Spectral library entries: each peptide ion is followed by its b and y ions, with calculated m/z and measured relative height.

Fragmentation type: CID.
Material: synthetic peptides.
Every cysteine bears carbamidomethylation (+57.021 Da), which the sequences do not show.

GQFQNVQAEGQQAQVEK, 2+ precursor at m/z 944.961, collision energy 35
mz=276.155 ab=40 assignment=y2
mz=333.156 ab=10 assignment=b3
mz=375.224 ab=110 assignment=y3
mz=444.233 ab=20 assignment=y8++
mz=461.214 ab=30 assignment=b4
mz=503.282 ab=110 assignment=y4
mz=574.320 ab=190 assignment=y5
mz=575.257 ab=60 assignment=b5
mz=657.836 ab=310 assignment=y12++
mz=674.326 ab=220 assignment=b6
mz=702.378 ab=170 assignment=y6
mz=778.887 ab=80 assignment=y14++
mz=802.384 ab=110 assignment=b7
mz=830.437 ab=90 assignment=y7
mz=852.421 ab=270 assignment=y15++
mz=873.421 ab=140 assignment=b8
mz=887.458 ab=799 assignment=y8
mz=1002.464 ab=240 assignment=b9
mz=1016.501 ab=569 assignment=y9
mz=1059.485 ab=30 assignment=b10
mz=1087.538 ab=799 assignment=y10
mz=1187.544 ab=120 assignment=b11
mz=1215.596 ab=999 assignment=y11
mz=1314.665 ab=250 assignment=y12
mz=1315.603 ab=140 assignment=b12
mz=1386.640 ab=150 assignment=b13
mz=1428.708 ab=310 assignment=y13
mz=1514.698 ab=180 assignment=b14
mz=1556.766 ab=40 assignment=y14
mz=1613.767 ab=180 assignment=b15
mz=1703.835 ab=10 assignment=y15
mz=1742.809 ab=120 assignment=b16

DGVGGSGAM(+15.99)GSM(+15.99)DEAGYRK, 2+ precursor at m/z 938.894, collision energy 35
mz=466.277 ab=64 assignment=y3
mz=523.299 ab=97 assignment=y4
mz=594.336 ab=129 assignment=y5
mz=601.258 ab=32 assignment=b8
mz=702.798 ab=97 assignment=y13++
mz=723.378 ab=322 assignment=y6
mz=746.314 ab=64 assignment=y14++
mz=774.825 ab=64 assignment=y15++
mz=803.335 ab=97 assignment=y16++
mz=838.405 ab=64 assignment=y7
mz=852.869 ab=64 assignment=y17++
mz=865.841 ab=129 assignment=b18++
mz=881.380 ab=999 assignment=y18++
mz=892.346 ab=32 assignment=b11
mz=1072.473 ab=32 assignment=y9
mz=1129.494 ab=161 assignment=y10
mz=1154.409 ab=97 assignment=b13
mz=1276.530 ab=32 assignment=y11
mz=1283.451 ab=64 assignment=b14
mz=1347.567 ab=32 assignment=y12
mz=1404.588 ab=32 assignment=y13

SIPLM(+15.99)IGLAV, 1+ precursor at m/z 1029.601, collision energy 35
mz=472.313 ab=10 assignment=y5
mz=558.296 ab=10 assignment=b5
mz=619.348 ab=30 assignment=y6
mz=671.380 ab=50 assignment=b6
mz=728.401 ab=50 assignment=b7
mz=829.485 ab=999 assignment=y8
mz=841.485 ab=140 assignment=b8
mz=912.522 ab=310 assignment=b9

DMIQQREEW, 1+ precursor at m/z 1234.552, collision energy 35
mz=619.283 ab=10 assignment=y4
mz=747.342 ab=10 assignment=y5
mz=772.377 ab=60 assignment=b6
mz=901.420 ab=50 assignment=b7
mz=988.485 ab=30 assignment=y7
mz=1030.462 ab=330 assignment=b8
mz=1119.525 ab=999 assignment=y8

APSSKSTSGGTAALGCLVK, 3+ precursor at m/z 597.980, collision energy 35
mz=246.181 ab=40 assignment=y2
mz=256.129 ab=20 assignment=b3
mz=260.152 ab=20 assignment=y4++
mz=345.204 ab=30 assignment=y6++
mz=359.265 ab=20 assignment=y3
mz=380.723 ab=20 assignment=y7++
mz=416.241 ab=40 assignment=y8++
mz=430.709 ab=10 assignment=b10++
mz=466.765 ab=30 assignment=y9++
mz=471.256 ab=50 assignment=b5
mz=481.233 ab=90 assignment=b11++
mz=495.276 ab=40 assignment=y10++
mz=516.751 ab=200 assignment=b12++
mz=519.296 ab=110 assignment=y4
mz=523.787 ab=40 assignment=y11++
mz=552.270 ab=240 assignment=b13++
mz=558.288 ab=50 assignment=b6
mz=567.303 ab=30 assignment=y12++
mz=576.317 ab=999 assignment=y5
mz=608.812 ab=310 assignment=b14++
mz=617.827 ab=10 assignment=y13++
mz=637.323 ab=90 assignment=b15++
mz=659.336 ab=40 assignment=b7
mz=661.343 ab=20 assignment=y14++
mz=689.401 ab=549 assignment=y6
mz=717.338 ab=50 assignment=b16++
mz=725.390 ab=30 assignment=y15++
mz=746.368 ab=50 assignment=b8
mz=760.439 ab=519 assignment=y7
mz=768.906 ab=40 assignment=y16++
mz=773.880 ab=200 assignment=b17++
mz=803.389 ab=170 assignment=b9
mz=812.422 ab=180 assignment=y17++
mz=823.414 ab=549 assignment=b18++
mz=831.476 ab=140 assignment=y8
mz=860.411 ab=30 assignment=b10
mz=860.949 ab=40 assignment=y18++
mz=932.523 ab=30 assignment=y9
mz=961.458 ab=50 assignment=b11
mz=1032.496 ab=20 assignment=b12
mz=1103.533 ab=30 assignment=b13

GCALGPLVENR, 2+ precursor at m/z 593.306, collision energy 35
mz=218.059 ab=50 assignment=b2
mz=289.162 ab=290 assignment=y2
mz=364.208 ab=10 assignment=y6++
mz=392.719 ab=20 assignment=y7++
mz=402.181 ab=210 assignment=b4
mz=418.204 ab=240 assignment=y3
mz=459.202 ab=190 assignment=b5
mz=484.780 ab=100 assignment=y9++
mz=517.273 ab=80 assignment=y4
mz=556.255 ab=10 assignment=b6
mz=564.795 ab=20 assignment=y10++
mz=669.339 ab=50 assignment=b7
mz=727.410 ab=539 assignment=y6
mz=768.407 ab=200 assignment=b8
mz=784.431 ab=999 assignment=y7
mz=897.450 ab=330 assignment=b9
mz=968.552 ab=150 assignment=y9
mz=1011.493 ab=20 assignment=b10

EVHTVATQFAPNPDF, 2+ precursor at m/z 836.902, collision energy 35
mz=378.166 ab=360 assignment=y3
mz=467.225 ab=10 assignment=b4
mz=492.209 ab=30 assignment=y4
mz=542.775 ab=10 assignment=b10++
mz=566.293 ab=40 assignment=b5
mz=589.262 ab=719 assignment=y5
mz=637.330 ab=70 assignment=b6
mz=648.323 ab=30 assignment=b12++
mz=660.299 ab=270 assignment=y6
mz=696.849 ab=20 assignment=b13++
mz=738.378 ab=60 assignment=b7
mz=754.362 ab=90 assignment=b14++
mz=772.381 ab=20 assignment=y14++
mz=807.367 ab=80 assignment=y7
mz=866.437 ab=80 assignment=b8
mz=935.426 ab=70 assignment=y8
mz=1013.505 ab=280 assignment=b9
mz=1036.473 ab=70 assignment=y9
mz=1084.542 ab=999 assignment=b10
mz=1107.510 ab=60 assignment=y10
mz=1181.595 ab=20 assignment=b11
mz=1295.638 ab=330 assignment=b12

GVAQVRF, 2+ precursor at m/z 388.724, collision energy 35
mz=157.097 ab=300 assignment=b2
mz=166.086 ab=280 assignment=y1
mz=228.134 ab=180 assignment=b3
mz=275.161 ab=30 assignment=y4++
mz=306.185 ab=130 assignment=b6++
mz=310.679 ab=719 assignment=y5++
mz=322.187 ab=200 assignment=y2
mz=356.193 ab=160 assignment=b4
mz=360.214 ab=50 assignment=y6++
mz=421.256 ab=340 assignment=y3
mz=455.261 ab=130 assignment=b5
mz=549.314 ab=290 assignment=y4
mz=611.362 ab=450 assignment=b6
mz=620.352 ab=999 assignment=y5

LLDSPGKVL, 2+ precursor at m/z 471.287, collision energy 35
mz=208.647 ab=20 assignment=y4++
mz=227.175 ab=430 assignment=b2
mz=231.170 ab=110 assignment=y2
mz=257.173 ab=10 assignment=y5++
mz=342.202 ab=200 assignment=b3
mz=356.205 ab=30 assignment=b7++
mz=358.203 ab=90 assignment=y7++
mz=359.265 ab=20 assignment=y3
mz=405.740 ab=200 assignment=b8++
mz=414.745 ab=140 assignment=y8++
mz=416.287 ab=30 assignment=y4
mz=429.234 ab=270 assignment=b4
mz=513.340 ab=350 assignment=y5
mz=526.287 ab=20 assignment=b5
mz=583.309 ab=10 assignment=b6
mz=600.372 ab=240 assignment=y6
mz=711.404 ab=220 assignment=b7
mz=715.398 ab=999 assignment=y7
mz=810.472 ab=629 assignment=b8
mz=828.483 ab=50 assignment=y8

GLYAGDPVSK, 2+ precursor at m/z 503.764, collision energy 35
mz=171.113 ab=60 assignment=b2
mz=234.145 ab=30 assignment=y2
mz=334.176 ab=280 assignment=b3
mz=405.213 ab=420 assignment=b4
mz=418.711 ab=999 assignment=y8++
mz=430.266 ab=80 assignment=y4
mz=462.235 ab=50 assignment=b5
mz=545.293 ab=70 assignment=y5
mz=577.262 ab=50 assignment=b6
mz=602.314 ab=779 assignment=y6
mz=673.352 ab=450 assignment=y7
mz=674.314 ab=120 assignment=b7
mz=773.383 ab=40 assignment=b8
mz=836.415 ab=300 assignment=y8
mz=860.415 ab=60 assignment=b9